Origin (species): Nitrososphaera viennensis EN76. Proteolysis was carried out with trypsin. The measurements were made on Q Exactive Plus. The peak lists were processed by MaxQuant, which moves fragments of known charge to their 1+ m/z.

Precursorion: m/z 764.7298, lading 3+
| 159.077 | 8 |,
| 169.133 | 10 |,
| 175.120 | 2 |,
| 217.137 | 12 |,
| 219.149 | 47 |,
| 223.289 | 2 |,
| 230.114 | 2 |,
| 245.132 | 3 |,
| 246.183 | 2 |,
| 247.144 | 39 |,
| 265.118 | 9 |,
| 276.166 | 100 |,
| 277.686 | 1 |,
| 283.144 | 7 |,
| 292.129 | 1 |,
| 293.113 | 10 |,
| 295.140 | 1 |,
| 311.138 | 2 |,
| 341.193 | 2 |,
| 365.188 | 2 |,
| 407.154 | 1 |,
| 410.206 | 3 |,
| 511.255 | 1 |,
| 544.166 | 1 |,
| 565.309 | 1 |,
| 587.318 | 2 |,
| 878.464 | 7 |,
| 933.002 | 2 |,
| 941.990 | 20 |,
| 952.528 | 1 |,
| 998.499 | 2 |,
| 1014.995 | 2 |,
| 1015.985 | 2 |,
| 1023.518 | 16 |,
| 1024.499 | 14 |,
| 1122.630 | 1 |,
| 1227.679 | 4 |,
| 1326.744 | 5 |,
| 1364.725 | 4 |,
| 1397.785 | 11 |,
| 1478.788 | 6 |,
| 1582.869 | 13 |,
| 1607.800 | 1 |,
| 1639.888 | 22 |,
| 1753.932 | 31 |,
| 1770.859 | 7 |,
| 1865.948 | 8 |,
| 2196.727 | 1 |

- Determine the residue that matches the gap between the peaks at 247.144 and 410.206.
  Gap: 163.062 | Match: tyrosine (Y) | Residue mass: 163.063

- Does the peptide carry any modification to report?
  Nope.

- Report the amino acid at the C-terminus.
  It is arginine (R).

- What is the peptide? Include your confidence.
  1) VFYENGGQAVVIGNTRPVDTR, almost certain

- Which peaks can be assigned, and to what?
  175.12 -> y1, 276.17 -> y2, 587.32 -> y5, 1227.68 -> y11, 1326.74 -> y12, 1397.79 -> y13, 1582.87 -> y15, 1639.89 -> y16, 1753.93 -> y17, 941.99 -> y18(2+), 1023.52 -> y19(2+), 247.14 -> b2, 410.21 -> b3, 998.50 -> y9-NH3, 1865.95 -> y18-NH3, 219.15 -> a2, 265.12 -> YE-CO internal, 283.14 -> FY-CO internal, 293.11 -> YE internal, 311.14 -> FY internal, 407.15 -> YEN internal

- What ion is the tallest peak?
  m/z 276.166 represents y2, namely the last 2 residues (TR), charge 1+.

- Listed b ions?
  b2 and b3.